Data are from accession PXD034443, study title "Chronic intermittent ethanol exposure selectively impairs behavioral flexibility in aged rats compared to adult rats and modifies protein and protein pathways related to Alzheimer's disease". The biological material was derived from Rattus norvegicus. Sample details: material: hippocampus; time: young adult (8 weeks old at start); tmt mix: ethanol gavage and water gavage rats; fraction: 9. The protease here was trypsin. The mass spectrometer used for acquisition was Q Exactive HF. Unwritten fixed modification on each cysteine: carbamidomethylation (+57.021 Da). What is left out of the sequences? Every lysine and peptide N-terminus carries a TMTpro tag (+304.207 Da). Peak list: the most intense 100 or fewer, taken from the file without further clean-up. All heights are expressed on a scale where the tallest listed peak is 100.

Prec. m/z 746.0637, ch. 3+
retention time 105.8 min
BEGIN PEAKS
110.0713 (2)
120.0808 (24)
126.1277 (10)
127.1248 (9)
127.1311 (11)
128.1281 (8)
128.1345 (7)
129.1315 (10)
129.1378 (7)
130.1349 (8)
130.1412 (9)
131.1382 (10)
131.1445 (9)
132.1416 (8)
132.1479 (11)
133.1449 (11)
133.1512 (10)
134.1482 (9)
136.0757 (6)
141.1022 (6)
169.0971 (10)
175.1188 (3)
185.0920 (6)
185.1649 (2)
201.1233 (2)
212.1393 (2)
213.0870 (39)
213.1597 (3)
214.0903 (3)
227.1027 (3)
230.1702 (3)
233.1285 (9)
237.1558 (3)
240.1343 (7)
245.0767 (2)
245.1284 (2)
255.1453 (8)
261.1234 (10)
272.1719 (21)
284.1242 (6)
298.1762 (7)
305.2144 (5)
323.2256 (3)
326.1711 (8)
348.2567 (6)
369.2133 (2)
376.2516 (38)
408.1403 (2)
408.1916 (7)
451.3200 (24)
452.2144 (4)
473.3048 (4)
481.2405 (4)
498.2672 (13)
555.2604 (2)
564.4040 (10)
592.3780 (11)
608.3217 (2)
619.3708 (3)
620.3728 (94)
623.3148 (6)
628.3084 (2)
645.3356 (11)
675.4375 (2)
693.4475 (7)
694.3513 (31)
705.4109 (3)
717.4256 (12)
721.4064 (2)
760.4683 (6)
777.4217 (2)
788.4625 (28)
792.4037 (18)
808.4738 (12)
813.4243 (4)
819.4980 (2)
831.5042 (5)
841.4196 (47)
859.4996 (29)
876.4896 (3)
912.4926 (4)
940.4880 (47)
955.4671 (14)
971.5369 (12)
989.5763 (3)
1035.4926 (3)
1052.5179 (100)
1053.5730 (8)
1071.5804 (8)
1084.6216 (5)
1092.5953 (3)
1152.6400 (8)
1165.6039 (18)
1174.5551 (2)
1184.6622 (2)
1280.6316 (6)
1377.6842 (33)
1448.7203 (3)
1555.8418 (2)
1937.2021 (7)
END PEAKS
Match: APFPAAPDIPYFFPEPR [0.99]
Precursor mass error: +0.2 ppm | Intensity explained: 74% | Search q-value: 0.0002 | Protein's organism: Rattus norvegicus | Neutral mass: 2235.169 Da | Order not shown by the fragments: P14-E15
Peak assignments: 120.0808: F immonium, 126.1277: reporter, 127.1248: reporter, 127.1311: reporter, 128.1281: reporter, 128.1345: reporter, 129.1315: reporter, 129.1378: reporter, 130.1349: reporter, 130.1412: reporter, 131.1382: reporter, 131.1445: reporter, 132.1416: reporter, 132.1479: reporter, 133.1449: reporter, 133.1512: reporter, 134.1482: reporter, 136.0757: Y immonium, 141.1022: internal PA-CO, 169.0971: internal PA, 175.1188: y1, 185.0920: internal PD-CO, 213.0870: internal PD, 214.0903: internal PD 13C, 227.1027: internal PE, 233.1285: internal PY-CO, 240.1343: internal PAA, 245.1284: internal PF, 255.1453: y2-NH3, 261.1234: internal PY, 272.1719: y2, 284.1242: internal APD, 305.2144: cleaved tag, 326.1711: internal PDI, 348.2567: a1, 376.2516: b1, 408.1916: internal PYF, 452.2144: internal PAAPD, 473.3048: b2, 481.2405: y4-NH3, 498.2672: y4, 555.2604: internal PYFF, 592.3780: a3, 620.3728: b3, 628.3084: y5-NH3, 645.3356: y5, 717.4256: b4, 760.4683: a5, 788.4625: b5, 792.4037: y6, 831.5042: a6, 859.4996: b6, 955.4671: y7, 1035.4926: y8-NH3, 1052.5179: y8, 1053.5730: b8-H2O, 1071.5804: b8, 1165.6039: y9, 1184.6622: b9, 1280.6316: y10, 1377.6842: y11, 1448.7203: y12
Another precursor seems to contribute: GM(+15.99)GGAFVLVLYDEIK, 3+, precursor 746.09. Ions: 451.3200: y1, 564.4040: y2, 623.3148: b4, 693.4475: y3, 694.3513: b5, 808.4738: y4, 841.4196: b6, 940.4880: b7, 971.5369: y5, 1084.6216: y6, 1152.6400: b9